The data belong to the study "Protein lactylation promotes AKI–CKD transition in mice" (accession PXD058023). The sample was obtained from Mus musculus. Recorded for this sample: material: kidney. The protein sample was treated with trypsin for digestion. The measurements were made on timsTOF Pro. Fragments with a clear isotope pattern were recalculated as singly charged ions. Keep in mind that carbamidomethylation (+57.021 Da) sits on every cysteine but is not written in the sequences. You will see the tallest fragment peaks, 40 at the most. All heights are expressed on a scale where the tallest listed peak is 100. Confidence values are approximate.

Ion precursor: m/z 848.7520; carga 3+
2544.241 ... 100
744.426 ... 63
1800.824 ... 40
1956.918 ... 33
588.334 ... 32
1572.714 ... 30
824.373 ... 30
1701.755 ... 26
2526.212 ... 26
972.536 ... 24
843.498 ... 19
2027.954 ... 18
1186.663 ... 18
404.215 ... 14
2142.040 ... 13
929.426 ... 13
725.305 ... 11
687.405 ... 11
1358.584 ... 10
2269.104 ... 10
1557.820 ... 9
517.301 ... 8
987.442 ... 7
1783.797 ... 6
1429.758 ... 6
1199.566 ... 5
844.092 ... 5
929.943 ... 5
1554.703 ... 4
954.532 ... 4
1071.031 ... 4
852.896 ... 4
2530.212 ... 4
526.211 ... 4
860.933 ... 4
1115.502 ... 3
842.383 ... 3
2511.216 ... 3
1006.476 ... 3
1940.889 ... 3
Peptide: HIDCAQVYQNEK[hydroxyisobutyryl]EVGVALQEK (prob. 90%)
Elemental formula: C109H174N30O38S
Monoisotopic mass: 2543.2326 Da
Mass error: +0.6 ppm
Share of listed intensity explained: 90%
Species: Mus musculus
Neutral mass: 2543.234 Da
Peak annotations: 404.22 (y3), 517.30 (y4), 526.21 (b4), 588.33 (y5), 687.41 (y6), 725.31 (b6), 744.43 (y7), 824.37 (b7), 842.38 (b13-H2O(2+)), 843.50 (y8), 860.93 (y14(2+)), 929.43 (b15(2+)), 954.53 (y9-H2O), 972.54 (y9), 987.44 (b8), 1071.03 (b18(2+)), 1115.50 (b9), 1186.66 (y10), 1199.57 (b20(2+)), 1358.58 (b11), 1429.76 (y12), 1554.70 (b12-H2O), 1557.82 (y13), 1572.71 (b12), 1701.76 (b13), 1783.80 (b14-NH3), 1800.82 (b14), 1956.92 (b16), 2027.95 (b17), 2269.10 (b19), 2544.24 (precursor)